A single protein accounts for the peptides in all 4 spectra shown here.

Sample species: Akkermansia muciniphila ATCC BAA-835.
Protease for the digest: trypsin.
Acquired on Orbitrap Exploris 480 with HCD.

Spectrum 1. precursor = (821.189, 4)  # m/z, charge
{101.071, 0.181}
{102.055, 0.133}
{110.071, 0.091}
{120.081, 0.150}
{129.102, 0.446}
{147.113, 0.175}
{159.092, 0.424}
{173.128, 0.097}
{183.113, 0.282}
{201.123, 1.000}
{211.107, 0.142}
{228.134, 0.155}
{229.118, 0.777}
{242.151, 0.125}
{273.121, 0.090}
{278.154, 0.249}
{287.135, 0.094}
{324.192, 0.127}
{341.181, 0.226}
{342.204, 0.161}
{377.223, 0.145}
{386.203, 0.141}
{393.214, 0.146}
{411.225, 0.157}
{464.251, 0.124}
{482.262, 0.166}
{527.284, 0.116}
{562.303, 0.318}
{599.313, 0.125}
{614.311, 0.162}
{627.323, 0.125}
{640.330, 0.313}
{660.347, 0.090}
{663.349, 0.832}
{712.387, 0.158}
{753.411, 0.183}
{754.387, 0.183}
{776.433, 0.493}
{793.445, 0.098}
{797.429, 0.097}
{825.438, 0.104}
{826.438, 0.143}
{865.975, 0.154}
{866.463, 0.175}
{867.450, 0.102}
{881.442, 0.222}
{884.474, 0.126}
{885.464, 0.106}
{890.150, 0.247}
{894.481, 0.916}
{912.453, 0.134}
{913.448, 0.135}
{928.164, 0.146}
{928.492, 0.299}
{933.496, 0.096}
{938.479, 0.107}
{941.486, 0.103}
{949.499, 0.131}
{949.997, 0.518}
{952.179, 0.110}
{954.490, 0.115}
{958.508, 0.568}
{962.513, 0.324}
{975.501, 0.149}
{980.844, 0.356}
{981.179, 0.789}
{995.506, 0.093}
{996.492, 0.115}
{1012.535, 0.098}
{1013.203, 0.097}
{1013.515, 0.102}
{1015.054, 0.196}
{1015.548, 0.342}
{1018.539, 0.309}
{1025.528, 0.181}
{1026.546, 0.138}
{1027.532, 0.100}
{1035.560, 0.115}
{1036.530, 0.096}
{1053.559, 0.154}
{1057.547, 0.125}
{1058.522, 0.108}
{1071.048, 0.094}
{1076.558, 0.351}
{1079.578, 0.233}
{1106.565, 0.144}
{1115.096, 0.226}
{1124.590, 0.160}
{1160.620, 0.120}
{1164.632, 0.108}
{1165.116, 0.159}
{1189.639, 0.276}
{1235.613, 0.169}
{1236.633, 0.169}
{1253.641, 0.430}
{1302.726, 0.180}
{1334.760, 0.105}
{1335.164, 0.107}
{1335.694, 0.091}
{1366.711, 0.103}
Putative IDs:
- EVISANPDKVAEIQGGNEKLLNWLTGQVMK, 99%
Fragment assignments: immonium Q = 101.071, a1 = 102.055, y1-18 = 129.102, y1 = 147.113, immonium W = 159.092, a2 = 201.123, b2-18 = 211.107, int(LN) = 228.134, b2 = 229.118, int(IQ) = 242.151, int(SAN) = 273.121, y2 = 278.154, int(TGQ) = 287.135, b3-18 = 324.192, int(PDK) = 341.181, b3 = 342.204, y3 = 377.223, int(ISAN) = 386.203, b4-18 = 411.225, b5-18 = 482.262, b10^2 = 527.284, y5 = 562.303, b6 = 614.311, b12^2 = 627.323, int(PDKVAE) = 640.330, y6 = 663.349, y7 = 776.433, y15^2 = 865.975, y16-18^2 = 885.464, y24^3 = 890.150, y16^2 = 894.481, y25^3 = 928.164, y25^3 isotope = 928.492, y17-18^2 = 949.499, y17-17^2 = 949.997, b9 = 954.490, y17^2 = 958.508, y8 = 962.513, y27^3 = 980.844, y27^3 isotope = 981.179, y18^2 = 1015.054, y18^2 isotope = 1015.548, y28^3 = 1018.539, b10-18 = 1035.560, b10-17 = 1036.530, b10 = 1053.559, y19-17^2 = 1071.048, y9 = 1076.558, y19^2 = 1079.578, y20^2 = 1115.096, b11 = 1124.590, b22^2 = 1160.620, y21^2 = 1164.632, y10 = 1189.639, b12-18 = 1235.613, b12 = 1253.641, y11 = 1302.726, b13 = 1366.711

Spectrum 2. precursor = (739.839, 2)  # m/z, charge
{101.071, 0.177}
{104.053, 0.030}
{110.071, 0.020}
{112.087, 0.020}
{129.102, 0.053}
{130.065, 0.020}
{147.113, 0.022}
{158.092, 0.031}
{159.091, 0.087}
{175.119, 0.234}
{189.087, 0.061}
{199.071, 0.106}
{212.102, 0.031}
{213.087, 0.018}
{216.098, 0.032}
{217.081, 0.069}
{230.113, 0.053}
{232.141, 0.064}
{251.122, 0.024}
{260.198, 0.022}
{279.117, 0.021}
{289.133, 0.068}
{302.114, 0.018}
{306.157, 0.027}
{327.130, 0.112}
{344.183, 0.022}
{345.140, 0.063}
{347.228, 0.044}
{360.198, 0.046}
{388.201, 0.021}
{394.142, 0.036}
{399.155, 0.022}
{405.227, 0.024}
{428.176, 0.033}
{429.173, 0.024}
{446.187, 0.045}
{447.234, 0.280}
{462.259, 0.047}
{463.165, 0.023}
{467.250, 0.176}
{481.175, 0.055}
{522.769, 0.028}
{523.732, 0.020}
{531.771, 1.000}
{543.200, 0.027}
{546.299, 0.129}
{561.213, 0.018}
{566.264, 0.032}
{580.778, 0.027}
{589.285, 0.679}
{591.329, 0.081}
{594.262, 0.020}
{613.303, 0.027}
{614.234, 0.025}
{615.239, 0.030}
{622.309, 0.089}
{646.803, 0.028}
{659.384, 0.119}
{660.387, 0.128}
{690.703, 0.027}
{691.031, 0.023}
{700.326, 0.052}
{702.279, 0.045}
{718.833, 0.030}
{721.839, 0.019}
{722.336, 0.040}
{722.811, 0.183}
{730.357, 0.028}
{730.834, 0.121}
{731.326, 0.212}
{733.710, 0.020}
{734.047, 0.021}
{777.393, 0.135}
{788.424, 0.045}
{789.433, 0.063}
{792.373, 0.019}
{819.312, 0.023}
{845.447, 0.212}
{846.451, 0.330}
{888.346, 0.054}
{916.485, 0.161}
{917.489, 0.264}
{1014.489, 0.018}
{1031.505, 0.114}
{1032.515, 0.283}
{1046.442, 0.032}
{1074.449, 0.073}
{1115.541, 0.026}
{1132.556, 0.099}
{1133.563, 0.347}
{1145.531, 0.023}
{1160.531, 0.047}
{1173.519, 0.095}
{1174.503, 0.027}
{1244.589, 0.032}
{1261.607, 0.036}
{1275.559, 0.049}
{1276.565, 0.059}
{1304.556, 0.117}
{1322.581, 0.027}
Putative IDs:
- WDDERGESVVMR, 99%
Fragment assignments: immonium M = 104.053, immonium R-17 = 112.087, y1-17 = 158.092, immonium W = 159.091, y1 = 175.119, int(ES-28) = 189.087, int(ES-18) = 199.071, int(ES) = 217.081, y2-17 = 289.133, b2 = 302.114, y2 = 306.157, y3-17 = 388.201, y3 = 405.227, y8^2 = 467.250, y9-18^2 = 522.769, y9^2 = 531.771, y10-17^2 = 580.778, y10^2 = 589.285, y5 = 591.329, y11^2 = 646.803, b5 = 702.279, precursor-18^2 = 730.834, precursor-17^2 = 731.326, y7 = 777.393, b7 = 888.346, b9 = 1074.449, y10-17 = 1160.531, b10 = 1173.519, y11-17 = 1275.559, a11 = 1276.565, b11 = 1304.556

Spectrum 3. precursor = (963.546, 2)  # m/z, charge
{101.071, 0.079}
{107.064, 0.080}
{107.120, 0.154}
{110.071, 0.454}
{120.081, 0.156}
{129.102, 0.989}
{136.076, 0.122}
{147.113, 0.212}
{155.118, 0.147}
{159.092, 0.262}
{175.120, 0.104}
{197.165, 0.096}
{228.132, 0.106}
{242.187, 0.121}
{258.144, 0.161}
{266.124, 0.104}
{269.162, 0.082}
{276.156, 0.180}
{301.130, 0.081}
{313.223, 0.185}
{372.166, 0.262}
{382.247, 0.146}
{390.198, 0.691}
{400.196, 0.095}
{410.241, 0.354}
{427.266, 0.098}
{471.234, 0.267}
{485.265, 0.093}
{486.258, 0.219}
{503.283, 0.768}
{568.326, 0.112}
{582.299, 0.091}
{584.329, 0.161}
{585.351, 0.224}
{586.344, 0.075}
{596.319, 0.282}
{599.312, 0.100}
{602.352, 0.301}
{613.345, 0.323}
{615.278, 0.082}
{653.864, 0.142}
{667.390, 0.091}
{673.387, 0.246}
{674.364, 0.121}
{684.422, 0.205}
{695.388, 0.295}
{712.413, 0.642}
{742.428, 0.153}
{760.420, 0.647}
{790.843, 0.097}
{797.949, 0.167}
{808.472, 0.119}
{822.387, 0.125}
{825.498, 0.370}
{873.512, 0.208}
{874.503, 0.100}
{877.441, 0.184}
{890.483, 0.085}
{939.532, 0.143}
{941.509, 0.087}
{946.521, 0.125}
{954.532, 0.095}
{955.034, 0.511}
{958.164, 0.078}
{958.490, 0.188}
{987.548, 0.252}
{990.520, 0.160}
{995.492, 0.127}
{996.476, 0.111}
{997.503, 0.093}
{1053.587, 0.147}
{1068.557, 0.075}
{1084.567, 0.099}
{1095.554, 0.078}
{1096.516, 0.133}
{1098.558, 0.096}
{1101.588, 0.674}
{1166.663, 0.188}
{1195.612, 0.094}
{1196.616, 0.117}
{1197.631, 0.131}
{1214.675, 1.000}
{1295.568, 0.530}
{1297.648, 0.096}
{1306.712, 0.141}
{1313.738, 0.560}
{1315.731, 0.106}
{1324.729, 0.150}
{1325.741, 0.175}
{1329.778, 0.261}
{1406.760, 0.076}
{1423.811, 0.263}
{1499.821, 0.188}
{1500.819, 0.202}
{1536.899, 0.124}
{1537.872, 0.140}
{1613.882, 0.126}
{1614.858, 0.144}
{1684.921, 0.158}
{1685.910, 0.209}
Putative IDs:
- KIANWVINNISAVLNEK, 99%
Fragment assignments: y1-18 = 129.102, y1 = 147.113, immonium W = 159.092, int(IN) = 228.132, b2 = 242.187, y2-18 = 258.144, y2 = 276.156, int(NW) = 301.130, b3 = 313.223, int(ANW) = 372.166, y3 = 390.198, int(NWV) = 400.196, b4-17 = 410.241, b4 = 427.266, int(ANWV) = 471.234, y4-18 = 485.265, y4-17 = 486.258, y4 = 503.283, a5 = 585.351, b5-17 = 596.319, y5 = 602.352, b5 = 613.345, b12-18^2 = 653.864, y6 = 673.387, a6 = 684.422, b6-17 = 695.388, b6 = 712.413, y7 = 760.420, b7-17 = 808.472, b7 = 825.498, y8 = 873.512, b16^2 = 890.483, b8 = 939.532, precursor-18^2 = 954.532, precursor-17^2 = 955.034, y9 = 987.548, b9 = 1053.587, y10-17 = 1084.567, y10 = 1101.588, b10 = 1166.663, y11 = 1214.675, b12-18 = 1306.712, y12 = 1313.738, b12 = 1324.729, b12 isotope = 1325.741, b13 = 1423.811, y13 = 1499.821, y13 isotope = 1500.819, b14 = 1536.899, y14 = 1613.882, y15 = 1684.921
Apparently also in the isolation window: LRTDYLDLLLIHQPFNDYYGTYR [z=3] - y1 = 175.120, b7 = 877.441, b8 = 990.520, y10 = 1295.568, b11 = 1329.778

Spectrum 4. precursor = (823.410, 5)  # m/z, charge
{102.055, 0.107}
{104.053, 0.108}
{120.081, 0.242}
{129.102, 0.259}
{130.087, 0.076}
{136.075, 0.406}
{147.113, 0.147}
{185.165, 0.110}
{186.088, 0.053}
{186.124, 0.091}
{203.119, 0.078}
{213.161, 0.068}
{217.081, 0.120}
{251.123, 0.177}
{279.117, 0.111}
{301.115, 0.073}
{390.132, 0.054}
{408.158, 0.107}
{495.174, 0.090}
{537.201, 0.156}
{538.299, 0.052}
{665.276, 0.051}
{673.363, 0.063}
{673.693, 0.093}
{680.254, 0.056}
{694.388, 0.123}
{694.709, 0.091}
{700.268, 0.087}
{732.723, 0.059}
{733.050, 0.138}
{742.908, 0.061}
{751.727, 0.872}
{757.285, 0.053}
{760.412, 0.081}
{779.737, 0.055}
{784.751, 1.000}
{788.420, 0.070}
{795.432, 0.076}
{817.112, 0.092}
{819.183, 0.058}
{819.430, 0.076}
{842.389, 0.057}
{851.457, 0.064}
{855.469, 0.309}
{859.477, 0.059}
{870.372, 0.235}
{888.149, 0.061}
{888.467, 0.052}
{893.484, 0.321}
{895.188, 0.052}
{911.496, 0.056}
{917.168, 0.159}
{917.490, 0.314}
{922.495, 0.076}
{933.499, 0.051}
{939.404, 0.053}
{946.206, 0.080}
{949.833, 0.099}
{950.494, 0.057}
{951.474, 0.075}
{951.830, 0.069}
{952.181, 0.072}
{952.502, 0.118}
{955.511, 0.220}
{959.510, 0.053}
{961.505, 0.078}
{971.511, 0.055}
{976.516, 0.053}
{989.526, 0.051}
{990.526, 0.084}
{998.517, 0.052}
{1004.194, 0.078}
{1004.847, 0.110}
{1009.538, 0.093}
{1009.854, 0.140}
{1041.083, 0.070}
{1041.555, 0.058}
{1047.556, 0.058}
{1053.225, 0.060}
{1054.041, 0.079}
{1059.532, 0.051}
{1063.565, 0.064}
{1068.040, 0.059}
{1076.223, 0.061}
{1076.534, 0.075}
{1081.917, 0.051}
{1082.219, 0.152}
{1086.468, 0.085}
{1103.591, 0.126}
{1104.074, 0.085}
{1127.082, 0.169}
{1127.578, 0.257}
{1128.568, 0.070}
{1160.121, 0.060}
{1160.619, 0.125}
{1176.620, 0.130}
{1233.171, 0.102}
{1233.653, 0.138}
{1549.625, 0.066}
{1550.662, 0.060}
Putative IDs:
- FMEEYGLSEYDANVLVGDLELARFFEEAARGTASGKK, 90%
Fragment assignments: immonium E = 102.055, immonium M = 104.053, immonium F = 120.081, y1-18 = 129.102, y1-17 = 130.087, immonium Y = 136.075, y1 = 147.113, int(VL-28) = 185.165, int(AN) = 186.088, int(GK) = 186.124, int(VL) = 213.161, int(SE) = 217.081, a2 = 251.123, b2 = 279.117, int(DAN) = 301.115, int(MEE) = 390.132, b3 = 408.158, int(SEYD) = 495.174, b4 = 537.201, y11^2 = 538.299, y19^3 = 694.388, b5 = 700.268, y20^3 = 732.723, y21^3 = 751.727, b6 = 757.285, y22^3 = 784.751, y15-17^2 = 819.430, y24^3 = 855.469, b7 = 870.372, y25^3 = 893.484, y17-17^2 = 911.496, y26^3 = 917.168, b8-18 = 939.404, y27^3 = 955.511, y28^3 = 1009.854, y21^2 = 1127.082, y21^2 isotope = 1127.578, y22^2 = 1176.620, y23^2 = 1233.171, b13 = 1549.625

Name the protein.
Aspartyl/glutamyl-tRNA(Asn/Gln) amidotransferase subunit B (gatB, B2UMA7).

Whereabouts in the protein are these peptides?
WDDERGESVVMR (262-273), FMEEYGLSEYDANVLVGDLELARFFEEAARGTASGKK (316-352), KIANWVINNISAVLNEK (352-368), EVISANPDKVAEIQGGNEKLLNWLTGQVMK (437-466).

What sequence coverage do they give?
Residues covered: 95; residues in the protein: 488; coverage: 19%.